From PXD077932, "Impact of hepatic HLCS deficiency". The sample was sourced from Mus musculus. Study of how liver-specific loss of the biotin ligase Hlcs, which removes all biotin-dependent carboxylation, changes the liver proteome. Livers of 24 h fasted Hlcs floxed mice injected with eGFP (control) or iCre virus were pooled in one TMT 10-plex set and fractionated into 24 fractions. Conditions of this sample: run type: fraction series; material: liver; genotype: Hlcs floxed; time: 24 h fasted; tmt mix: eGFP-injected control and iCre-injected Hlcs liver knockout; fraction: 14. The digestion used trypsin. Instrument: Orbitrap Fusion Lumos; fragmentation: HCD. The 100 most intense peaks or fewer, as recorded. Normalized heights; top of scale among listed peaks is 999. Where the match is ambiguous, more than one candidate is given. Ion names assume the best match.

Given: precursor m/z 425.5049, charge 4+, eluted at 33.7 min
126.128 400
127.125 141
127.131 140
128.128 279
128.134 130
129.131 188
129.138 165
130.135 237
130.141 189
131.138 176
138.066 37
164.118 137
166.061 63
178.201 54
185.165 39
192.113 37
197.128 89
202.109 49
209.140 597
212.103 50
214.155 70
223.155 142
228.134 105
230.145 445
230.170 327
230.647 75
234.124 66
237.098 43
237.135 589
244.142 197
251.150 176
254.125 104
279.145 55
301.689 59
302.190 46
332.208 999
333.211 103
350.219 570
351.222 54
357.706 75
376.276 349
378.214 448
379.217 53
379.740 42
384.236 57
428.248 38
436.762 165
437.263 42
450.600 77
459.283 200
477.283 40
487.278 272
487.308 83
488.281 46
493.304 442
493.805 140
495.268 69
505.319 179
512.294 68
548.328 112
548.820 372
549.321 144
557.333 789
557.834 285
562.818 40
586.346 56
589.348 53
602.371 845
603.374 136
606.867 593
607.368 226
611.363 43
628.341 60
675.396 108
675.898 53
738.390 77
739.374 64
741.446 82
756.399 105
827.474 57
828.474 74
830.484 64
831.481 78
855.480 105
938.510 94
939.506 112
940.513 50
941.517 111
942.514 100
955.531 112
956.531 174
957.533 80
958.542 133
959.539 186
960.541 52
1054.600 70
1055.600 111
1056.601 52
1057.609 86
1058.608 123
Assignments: y1 +K(+229.16) at 376.28, y2 +E at 505.32, y3 +P at 602.37, y3²⁺ at 301.69, y4²⁺ +R at 379.74, y5²⁺ +N at 436.76, y6²⁺ +L at 493.30, y7²⁺ +Q at 557.33, y8²⁺ +V at 606.87, y9²⁺ +H at 675.40, y9³⁺ at 450.60, b2 +HV at 237.14, b3 +L at 350.22, b4 +H at 487.28, b4²⁺ at 244.14, b5 +V at 586.35, b6²⁺ +Q at 357.71, y2-H2O at 487.31, y4-NH3 at 741.45, y5-NH3²⁺ at 428.25, y7-H2O²⁺ at 548.33, y7-NH3²⁺ at 548.82, b3-H2O at 332.21, a2 at 209.14, a4 at 459.28, int(LH-CO) at 223.16, int(VQ) at 228.13, int(LH) at 251.15, int(LNR) at 384.24, int(QLNR) at 512.29, whole tag at 230.17, tag reporter at 126.13, tag reporter at 127.13, tag reporter at 127.13, tag reporter at 128.13, tag reporter at 128.13, tag reporter at 129.13, tag reporter at 129.14, tag reporter at 130.14, tag reporter at 130.14, tag reporter at 131.14, y3²⁺ isotope at 302.19, b3-H2O isotope at 333.21, b3 isotope at 351.22, y5²⁺ isotope at 437.26, b4 isotope at 488.28, y6²⁺ isotope at 493.81, y7-NH3²⁺ isotope at 549.32, y7²⁺ isotope at 557.83, y3 isotope at 603.37, y8²⁺ isotope at 607.37, y9²⁺ isotope at 675.90
Assignment: HVLHVQLNRPEK(+229.16) - secure
Modified residues: a TMT 6/10/11-plex tag on K12 | Elemental formula: C73[13C]4H128N23[15N]O19 | Theoretical neutral mass: 1697.9892 Da | Share of listed intensity explained: 73% | Bonds covered: 10 of 11 | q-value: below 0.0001 | From protein: Delta(3,5)-Delta(2,4)-dienoyl-CoA isomerase, mitochondrial (Ech1, O35459) | Position in protein: 65-76